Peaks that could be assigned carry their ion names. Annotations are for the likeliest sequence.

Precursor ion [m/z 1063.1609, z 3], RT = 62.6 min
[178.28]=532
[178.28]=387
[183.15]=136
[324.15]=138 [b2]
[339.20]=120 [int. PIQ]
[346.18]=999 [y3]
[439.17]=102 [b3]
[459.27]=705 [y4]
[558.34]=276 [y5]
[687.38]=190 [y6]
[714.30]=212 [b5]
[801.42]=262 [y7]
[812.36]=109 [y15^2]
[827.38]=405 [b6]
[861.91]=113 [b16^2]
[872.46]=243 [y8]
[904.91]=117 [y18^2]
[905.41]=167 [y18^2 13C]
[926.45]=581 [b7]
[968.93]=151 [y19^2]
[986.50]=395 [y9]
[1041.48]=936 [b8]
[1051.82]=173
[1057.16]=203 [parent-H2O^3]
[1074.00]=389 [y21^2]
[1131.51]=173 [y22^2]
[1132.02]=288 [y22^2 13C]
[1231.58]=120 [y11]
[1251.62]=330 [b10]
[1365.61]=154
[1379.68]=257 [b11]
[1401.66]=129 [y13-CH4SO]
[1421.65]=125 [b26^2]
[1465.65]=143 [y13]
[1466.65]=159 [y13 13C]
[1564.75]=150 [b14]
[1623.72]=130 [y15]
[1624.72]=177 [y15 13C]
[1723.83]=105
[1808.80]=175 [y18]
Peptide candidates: {"WHDQFIVDPIQGGAGTSM(ox)NMNANEVIGNR": "95%"}
Formula: C135H207N41O45S2
Monoisotopic mass: 3186.4611 Da
Precursor mass error: -0.1 ppm
Matched intensity: 86%
Bonds covered: 18 of 28
Source protein: Aspartate ammonia-lyase (ansB, P26899)
Organism: Bacillus subtilis
Measured neutral mass: 3186.461 Da
Residues the ladder does not order: W1-H2, Q4-F5, P9-I10, G12-A14, G15-T16, S17-M18, N19-M20, G27-R29

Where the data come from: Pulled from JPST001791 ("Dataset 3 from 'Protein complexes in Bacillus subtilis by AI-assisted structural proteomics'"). Sample origin: Bacillus subtilis subsp. subtilis str. 168. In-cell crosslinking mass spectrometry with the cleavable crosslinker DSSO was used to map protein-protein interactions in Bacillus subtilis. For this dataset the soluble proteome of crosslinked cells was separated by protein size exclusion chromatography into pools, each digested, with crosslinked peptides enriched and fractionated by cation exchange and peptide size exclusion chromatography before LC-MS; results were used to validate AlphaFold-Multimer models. Cells crosslinked in suspension with DSSO, lysed; soluble proteome fractionated by protein SEC into pools; tryptic digestion; crosslinked peptides enriched by SCX and separated by peptide SEC; Orbitrap Fusion Lumos or Q Exactive HF LC-MS/MS. Sample details: strain: 168; material: cells, soluble proteome; treatment: in-cell crosslinking with DSSO; extract: crosslinked peptides enriched by cation exchange and size exclusion chromatography. The protease here was trypsin. The instrument in this experiment was Orbitrap Fusion Lumos.